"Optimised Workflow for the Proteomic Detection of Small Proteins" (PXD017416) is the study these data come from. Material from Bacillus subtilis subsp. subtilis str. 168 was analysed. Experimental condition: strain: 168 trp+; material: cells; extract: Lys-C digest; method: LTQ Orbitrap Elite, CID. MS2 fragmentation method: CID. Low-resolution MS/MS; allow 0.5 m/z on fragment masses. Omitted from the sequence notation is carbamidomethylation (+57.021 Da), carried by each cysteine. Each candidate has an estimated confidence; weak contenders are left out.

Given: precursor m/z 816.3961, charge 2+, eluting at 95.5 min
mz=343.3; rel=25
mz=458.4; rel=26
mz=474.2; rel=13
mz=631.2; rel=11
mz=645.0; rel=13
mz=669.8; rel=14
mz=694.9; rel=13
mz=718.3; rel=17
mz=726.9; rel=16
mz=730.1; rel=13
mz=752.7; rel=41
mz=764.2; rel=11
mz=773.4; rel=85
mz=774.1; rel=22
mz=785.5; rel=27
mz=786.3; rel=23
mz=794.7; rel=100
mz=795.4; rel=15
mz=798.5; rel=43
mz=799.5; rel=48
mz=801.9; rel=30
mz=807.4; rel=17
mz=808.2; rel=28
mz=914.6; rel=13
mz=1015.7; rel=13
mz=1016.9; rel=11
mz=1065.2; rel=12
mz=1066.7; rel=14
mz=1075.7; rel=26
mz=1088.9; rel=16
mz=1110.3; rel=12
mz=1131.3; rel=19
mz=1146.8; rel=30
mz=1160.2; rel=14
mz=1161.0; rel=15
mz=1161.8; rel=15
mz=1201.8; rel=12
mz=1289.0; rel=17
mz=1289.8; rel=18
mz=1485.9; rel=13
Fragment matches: 343.3 is y(3); 718.3 is y(6); 474.2 is y(8)++; 1075.7 is y(9); 1146.8 is y(10); 914.6 is b(9); 1289.8 is b(12); 1485.9 is b(14); 458.4 is a(5); 807.4 is p-H2O++
Candidate: AVSDLAEEVDMEPVK
Confidence: firm
PTMs: none; Formula: C69H114N16O27S; Monoisotopic mass: 1630.7760 Da; Error: +1.0 ppm; Explained intensity: 22%